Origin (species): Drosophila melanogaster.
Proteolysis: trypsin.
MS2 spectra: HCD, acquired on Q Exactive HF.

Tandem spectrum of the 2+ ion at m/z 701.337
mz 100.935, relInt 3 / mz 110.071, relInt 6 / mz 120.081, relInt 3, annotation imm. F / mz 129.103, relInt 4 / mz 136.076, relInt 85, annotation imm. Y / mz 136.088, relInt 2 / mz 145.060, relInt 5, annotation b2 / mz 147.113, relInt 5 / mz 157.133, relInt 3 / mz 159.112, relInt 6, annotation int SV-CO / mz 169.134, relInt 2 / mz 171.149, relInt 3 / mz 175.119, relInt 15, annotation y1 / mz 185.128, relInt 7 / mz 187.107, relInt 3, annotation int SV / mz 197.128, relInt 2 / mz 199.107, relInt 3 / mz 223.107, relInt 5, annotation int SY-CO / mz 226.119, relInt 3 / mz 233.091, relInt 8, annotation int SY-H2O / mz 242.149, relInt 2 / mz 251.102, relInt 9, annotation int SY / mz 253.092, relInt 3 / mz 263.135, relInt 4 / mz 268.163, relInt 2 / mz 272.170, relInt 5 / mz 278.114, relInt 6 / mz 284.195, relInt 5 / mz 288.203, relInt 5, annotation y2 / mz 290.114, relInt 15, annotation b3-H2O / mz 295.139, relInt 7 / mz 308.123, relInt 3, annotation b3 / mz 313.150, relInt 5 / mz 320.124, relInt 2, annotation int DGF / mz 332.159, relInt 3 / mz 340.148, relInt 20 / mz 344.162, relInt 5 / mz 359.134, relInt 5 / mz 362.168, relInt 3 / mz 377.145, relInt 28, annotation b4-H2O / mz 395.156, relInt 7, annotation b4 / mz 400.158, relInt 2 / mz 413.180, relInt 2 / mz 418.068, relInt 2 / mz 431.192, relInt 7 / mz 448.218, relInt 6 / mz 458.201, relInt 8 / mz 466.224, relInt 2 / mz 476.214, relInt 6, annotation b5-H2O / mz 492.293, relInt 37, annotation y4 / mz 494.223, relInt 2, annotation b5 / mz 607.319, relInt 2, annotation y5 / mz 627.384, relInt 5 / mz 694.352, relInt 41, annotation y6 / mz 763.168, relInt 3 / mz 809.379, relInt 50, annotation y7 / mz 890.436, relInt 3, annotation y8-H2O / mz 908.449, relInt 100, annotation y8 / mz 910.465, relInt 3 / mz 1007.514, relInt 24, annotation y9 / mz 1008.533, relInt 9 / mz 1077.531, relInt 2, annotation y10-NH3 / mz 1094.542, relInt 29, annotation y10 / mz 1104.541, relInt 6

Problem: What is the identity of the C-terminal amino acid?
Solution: Arginine, written R.

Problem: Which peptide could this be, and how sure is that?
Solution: {"GSYSVVDSDGFIR": 0.99}

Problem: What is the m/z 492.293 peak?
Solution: m/z 492.293 is assigned as y4, that is, the last 4 residues (GFIR), charge 1+.

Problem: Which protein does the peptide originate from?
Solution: Cuticular protein 66D (Cpr66D, Q9VSN3), residues 186 to 198.